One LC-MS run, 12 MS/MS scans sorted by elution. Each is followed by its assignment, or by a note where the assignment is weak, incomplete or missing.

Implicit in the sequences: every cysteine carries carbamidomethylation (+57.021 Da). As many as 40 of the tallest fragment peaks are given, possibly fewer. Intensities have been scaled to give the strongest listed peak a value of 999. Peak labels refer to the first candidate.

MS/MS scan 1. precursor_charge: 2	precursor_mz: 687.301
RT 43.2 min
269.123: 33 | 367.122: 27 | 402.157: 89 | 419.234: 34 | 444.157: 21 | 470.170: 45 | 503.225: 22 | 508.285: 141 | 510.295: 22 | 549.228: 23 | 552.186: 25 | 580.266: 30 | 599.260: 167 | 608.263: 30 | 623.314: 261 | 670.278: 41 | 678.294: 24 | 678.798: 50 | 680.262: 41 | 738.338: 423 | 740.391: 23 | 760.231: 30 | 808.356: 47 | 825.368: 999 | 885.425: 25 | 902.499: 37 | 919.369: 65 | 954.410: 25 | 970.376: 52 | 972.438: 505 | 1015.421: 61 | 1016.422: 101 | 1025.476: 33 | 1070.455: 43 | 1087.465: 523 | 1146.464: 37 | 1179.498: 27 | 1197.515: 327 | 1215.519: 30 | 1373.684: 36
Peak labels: y4 508.29, y5 623.31, y6 738.34, y7 825.37, y8 972.44, y9 1087.47, y10 1215.52, y10^2 608.26, b4 402.16, b5 549.23, y10-18 1197.52, y10-18^2 599.26, b3-18 269.12, prec-18^2 678.29
Likeliest peptide: GTQDFSDDSFVR (0.99)
PTMs: none
Chemical formula: C58H84N16O23
Bond coverage: 7 of 11
Observed mass: 1372.587 Da

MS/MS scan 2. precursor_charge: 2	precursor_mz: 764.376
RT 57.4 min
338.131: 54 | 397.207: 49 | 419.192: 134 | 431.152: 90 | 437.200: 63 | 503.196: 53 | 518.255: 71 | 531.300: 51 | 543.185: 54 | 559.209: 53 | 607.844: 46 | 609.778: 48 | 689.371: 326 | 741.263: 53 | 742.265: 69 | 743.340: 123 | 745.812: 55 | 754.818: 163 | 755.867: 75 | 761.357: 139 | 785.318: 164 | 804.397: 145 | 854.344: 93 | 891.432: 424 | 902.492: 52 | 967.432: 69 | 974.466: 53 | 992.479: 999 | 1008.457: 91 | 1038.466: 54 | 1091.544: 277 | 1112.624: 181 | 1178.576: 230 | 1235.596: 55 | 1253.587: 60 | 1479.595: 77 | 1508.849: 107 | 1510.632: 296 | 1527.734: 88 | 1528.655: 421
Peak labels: y4 531.30, y6 689.37, y7 804.40, y8 891.43, y9 992.48, y10 1091.54, y11 1178.58, b4 437.20, y9-18 974.47, b4-18 419.19, b5-18 518.26, prec-17^2 755.87, prec 1527.73, int. SYS 338.13
Likeliest peptide: VSYSVTSDGTGWIR (0.99)
PTMs: none
Chemical formula: C67H102N18O23
Bond coverage: 7 of 13
Observed mass: 1526.737 Da

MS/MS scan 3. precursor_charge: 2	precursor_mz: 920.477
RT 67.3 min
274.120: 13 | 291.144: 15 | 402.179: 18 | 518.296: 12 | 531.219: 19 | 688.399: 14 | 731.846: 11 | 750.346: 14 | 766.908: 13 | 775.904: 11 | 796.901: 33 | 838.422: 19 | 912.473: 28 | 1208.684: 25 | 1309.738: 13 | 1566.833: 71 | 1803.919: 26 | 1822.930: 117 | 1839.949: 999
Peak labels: y10 1208.68, y11 1309.74, y13 1566.83, b2 274.12, b3 402.18, b4 531.22, b13^2 796.90, b12-17^2 731.85, b14-18^2 838.42, prec 1839.95
Likeliest peptide: CLQETTQTLKEFLTK (0.90)
PTMs: only the fixed ones
Chemical formula: C80H134N20O27S
Bond coverage: 5 of 14
Observed mass: 1838.939 Da

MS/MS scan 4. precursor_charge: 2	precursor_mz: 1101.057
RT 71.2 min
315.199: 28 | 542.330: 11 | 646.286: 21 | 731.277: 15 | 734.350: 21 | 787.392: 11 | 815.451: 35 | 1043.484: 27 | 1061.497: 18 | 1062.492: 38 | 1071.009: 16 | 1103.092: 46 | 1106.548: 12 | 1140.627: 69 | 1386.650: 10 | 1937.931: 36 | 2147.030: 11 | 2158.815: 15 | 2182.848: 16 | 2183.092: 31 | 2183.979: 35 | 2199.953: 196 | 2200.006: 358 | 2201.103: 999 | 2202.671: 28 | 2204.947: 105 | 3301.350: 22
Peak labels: y3 315.20, y5 542.33, y8 815.45, y11 1140.63, b6 646.29, b10 1061.50, b13 1386.65, b10-18 1043.48, prec 2201.10
Likeliest peptide: LGCSLDQSSIPDISSVQVPAK (0.90)
PTMs: only the fixed ones
Chemical formula: C93H157N25O34S
Bond coverage: 5 of 20
Observed mass: 2200.099 Da

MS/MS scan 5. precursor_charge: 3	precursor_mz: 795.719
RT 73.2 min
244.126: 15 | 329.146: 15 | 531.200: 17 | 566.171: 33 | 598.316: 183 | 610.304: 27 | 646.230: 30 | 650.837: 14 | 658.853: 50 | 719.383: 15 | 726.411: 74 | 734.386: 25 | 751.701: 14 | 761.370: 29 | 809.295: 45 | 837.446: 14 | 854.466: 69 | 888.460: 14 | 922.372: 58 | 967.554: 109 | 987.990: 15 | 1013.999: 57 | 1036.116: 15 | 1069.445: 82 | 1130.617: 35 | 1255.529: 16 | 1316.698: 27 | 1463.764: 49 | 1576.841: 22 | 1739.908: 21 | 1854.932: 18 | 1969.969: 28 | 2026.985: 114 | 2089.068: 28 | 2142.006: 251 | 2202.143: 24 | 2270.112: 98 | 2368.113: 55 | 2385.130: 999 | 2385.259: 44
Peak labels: y6 598.32, y7 726.41, y8 854.47, y9 967.55, y10 1130.62, y11 1316.70, y11^2 658.85, y12 1463.76, y13 1576.84, y14 1739.91, y15 1854.93, y16 1969.97, y17 2026.99, y17^2 1014.00, y19 2270.11, b2 244.13, b5 531.20, b6 646.23, b7 809.30, b8 922.37, b9 1069.45, b10 1255.53, b18 2142.01, y8-17 837.45, prec 2385.13, int. YIFW 610.30
Likeliest peptide: DKDGDDYIFWYLQKPGEAPK (0.99)
PTMs: none
Chemical formula: C111H157N25O34
Bond coverage: 15 of 19
Observed mass: 2384.135 Da

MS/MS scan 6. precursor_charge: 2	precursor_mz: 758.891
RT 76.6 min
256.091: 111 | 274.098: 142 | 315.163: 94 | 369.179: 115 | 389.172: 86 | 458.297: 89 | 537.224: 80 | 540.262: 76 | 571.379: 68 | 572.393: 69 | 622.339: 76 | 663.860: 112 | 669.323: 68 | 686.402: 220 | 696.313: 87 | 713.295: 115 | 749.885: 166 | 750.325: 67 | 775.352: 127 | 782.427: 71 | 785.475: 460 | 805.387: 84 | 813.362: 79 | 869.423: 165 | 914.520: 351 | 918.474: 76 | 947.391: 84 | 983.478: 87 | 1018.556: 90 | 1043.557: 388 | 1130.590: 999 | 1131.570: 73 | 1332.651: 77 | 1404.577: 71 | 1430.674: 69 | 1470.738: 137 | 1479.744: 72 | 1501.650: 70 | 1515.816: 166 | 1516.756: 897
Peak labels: y4 458.30, y5 571.38, y6 686.40, y7 785.48, y8 914.52, y9 1043.56, y10 1130.59, y11^2 622.34, b3 274.10, y12-18^2 663.86, b3-18 256.09, b4-18 369.18, b8-18 813.36, prec-18^2 749.89
Likeliest peptide: GDTLSEEVDLTLPK (0.99)
PTMs: none
Chemical formula: C65H109N15O26
Bond coverage: 8 of 13
Observed mass: 1515.767 Da

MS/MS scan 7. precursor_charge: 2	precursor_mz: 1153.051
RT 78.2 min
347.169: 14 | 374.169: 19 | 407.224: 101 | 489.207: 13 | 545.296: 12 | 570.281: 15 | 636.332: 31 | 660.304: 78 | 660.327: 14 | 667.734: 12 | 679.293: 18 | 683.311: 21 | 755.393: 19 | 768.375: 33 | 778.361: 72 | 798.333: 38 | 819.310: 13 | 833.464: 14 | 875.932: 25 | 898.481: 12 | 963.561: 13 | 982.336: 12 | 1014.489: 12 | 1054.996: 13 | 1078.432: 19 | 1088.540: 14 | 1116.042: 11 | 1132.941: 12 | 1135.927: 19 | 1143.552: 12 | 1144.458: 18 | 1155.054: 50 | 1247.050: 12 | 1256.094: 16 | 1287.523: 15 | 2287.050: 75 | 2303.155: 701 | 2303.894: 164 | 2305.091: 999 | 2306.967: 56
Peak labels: y3 407.22, y6 768.38, y15^2 875.93, b5 683.31, b6 798.33, b3-18 374.17, prec 2305.09
Likeliest peptide: YDIYQDPVNQTTVMMVPYK (0.90)
PTMs: none
Chemical formula: C104H157N23O32S2
Bond coverage: 5 of 18
Observed mass: 2304.087 Da

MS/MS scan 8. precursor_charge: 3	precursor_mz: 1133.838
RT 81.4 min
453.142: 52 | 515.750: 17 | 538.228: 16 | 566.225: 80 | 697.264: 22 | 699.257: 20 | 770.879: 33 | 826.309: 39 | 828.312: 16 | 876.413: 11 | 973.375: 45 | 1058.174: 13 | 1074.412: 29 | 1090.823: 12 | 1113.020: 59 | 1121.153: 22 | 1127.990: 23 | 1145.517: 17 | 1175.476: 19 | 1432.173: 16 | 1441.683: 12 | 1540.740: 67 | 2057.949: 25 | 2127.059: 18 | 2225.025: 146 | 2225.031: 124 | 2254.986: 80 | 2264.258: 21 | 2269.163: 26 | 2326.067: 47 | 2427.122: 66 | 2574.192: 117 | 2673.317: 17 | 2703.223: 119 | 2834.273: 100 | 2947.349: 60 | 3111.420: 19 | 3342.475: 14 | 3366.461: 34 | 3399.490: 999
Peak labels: y9^2 515.75, y10 1145.52, y14 1540.74, y14^2 770.88, y20 2225.03, y20^2 1113.02, y21 2326.07, y22 2427.12, y23 2574.19, y24 2703.22, y25 2834.27, y26 2947.35, b3 453.14, b4 566.23, b5 697.26, b6 826.31, b7 973.38, b8 1074.41, b9 1175.48, b19 2254.99, a4 538.23, prec 3399.49
Likeliest peptide: CEYLMEFTTPAVCQEPANIDPSPHDHVEL (0.90)
PTMs: only the fixed ones
Chemical formula: C147H219N37O50S3
Bond coverage: 10 of 28
Observed mass: 3398.492 Da

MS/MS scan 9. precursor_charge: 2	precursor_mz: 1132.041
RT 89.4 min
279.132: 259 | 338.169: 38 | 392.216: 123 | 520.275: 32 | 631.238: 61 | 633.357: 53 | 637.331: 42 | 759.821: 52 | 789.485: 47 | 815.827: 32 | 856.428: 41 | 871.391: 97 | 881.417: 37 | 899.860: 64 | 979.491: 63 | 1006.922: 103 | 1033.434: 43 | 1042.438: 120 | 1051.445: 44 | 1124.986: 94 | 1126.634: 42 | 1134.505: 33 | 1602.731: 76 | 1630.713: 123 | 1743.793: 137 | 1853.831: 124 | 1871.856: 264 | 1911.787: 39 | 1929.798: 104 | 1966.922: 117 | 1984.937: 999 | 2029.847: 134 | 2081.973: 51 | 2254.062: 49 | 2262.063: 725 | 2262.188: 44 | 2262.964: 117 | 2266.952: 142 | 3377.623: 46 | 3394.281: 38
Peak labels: y2 279.13, y3 392.22, b17 1871.86, b18 1984.94, b19 2081.97, b17-18 1853.83, b18-18 1966.92
Likeliest peptide: EKQREPADSNSAPQVSM(ox)LPY (0.60); alternatively none of these (0.40)
Observed mass: 2262.067 Da

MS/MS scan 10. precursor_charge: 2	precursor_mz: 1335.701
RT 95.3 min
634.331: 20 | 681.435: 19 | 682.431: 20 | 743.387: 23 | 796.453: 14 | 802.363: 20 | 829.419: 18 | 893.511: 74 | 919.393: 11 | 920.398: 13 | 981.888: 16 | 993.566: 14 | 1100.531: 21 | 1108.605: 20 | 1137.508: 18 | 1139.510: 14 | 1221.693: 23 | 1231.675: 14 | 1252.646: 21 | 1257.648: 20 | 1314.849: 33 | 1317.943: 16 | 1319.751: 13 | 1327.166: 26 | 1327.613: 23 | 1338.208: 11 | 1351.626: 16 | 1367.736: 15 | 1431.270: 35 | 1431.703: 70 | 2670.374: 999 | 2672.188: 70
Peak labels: y6 681.44, y7 796.45, y8 893.51, y12 1319.75, b9 919.39, b11 1137.51, b13 1351.63, prec-17^2 1327.17, prec 2670.37, b9+i 920.40
Likeliest peptide: TSLDQDTASAFITVLDVPDPPVQLK (0.90)
PTMs: none
Chemical formula: C119H192N28O41
Bond coverage: 6 of 24
Observed mass: 2669.387 Da

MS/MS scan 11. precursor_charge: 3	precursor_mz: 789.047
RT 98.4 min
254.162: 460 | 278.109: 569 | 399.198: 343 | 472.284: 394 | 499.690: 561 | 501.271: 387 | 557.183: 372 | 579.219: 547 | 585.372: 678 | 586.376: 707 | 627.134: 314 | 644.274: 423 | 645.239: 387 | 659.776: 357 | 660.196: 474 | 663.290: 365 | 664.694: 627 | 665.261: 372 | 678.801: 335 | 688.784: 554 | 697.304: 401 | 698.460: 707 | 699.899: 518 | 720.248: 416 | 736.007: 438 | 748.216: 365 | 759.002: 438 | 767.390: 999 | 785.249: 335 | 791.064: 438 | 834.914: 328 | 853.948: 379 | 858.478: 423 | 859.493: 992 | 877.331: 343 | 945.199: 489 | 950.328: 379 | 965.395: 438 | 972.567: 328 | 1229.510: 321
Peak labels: y4 472.28, y5 585.37, y6 698.46, y7 858.48, b8 950.33, y2-18 254.16, y12-17^2 699.90, b11-18 1229.51
Likeliest peptide: WNDASCDTPLSFICLISIPR (0.90)
PTMs: only the fixed ones
Chemical formula: C104H161N27O32S2
Bond coverage: 5 of 19
Observed mass: 2364.119 Da

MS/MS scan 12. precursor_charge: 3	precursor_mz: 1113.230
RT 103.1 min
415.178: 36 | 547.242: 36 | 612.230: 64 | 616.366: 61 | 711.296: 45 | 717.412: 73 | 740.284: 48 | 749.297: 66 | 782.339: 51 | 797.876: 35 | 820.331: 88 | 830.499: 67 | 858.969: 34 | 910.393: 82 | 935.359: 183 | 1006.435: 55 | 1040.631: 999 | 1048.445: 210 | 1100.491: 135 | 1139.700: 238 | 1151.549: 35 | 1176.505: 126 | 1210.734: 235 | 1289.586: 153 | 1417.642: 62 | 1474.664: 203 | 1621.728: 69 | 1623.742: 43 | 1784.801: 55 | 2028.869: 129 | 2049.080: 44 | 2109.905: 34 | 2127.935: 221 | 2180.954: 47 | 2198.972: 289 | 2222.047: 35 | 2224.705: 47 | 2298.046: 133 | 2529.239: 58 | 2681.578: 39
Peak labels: y5 616.37, y6 717.41, y7 830.50, y9 1040.63, y10 1139.70, y11 1210.73, y15^2 858.97, y18 2049.08, b15 1784.80, b17 2028.87, b18 2127.94, b19 2198.97, b20 2298.05, b19-18 2180.95, int. DLDA 415.18
Likeliest peptide: IYEDLDADLQLQGFYDEVAVPLLTDIQLK (0.90)
PTMs: none
Chemical formula: C153H237N33O50
Bond coverage: 10 of 28
Observed mass: 3336.668 Da

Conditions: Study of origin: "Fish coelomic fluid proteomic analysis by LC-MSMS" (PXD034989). Proteins were digested with trypsin. The spectra were recorded on timsTOF Pro.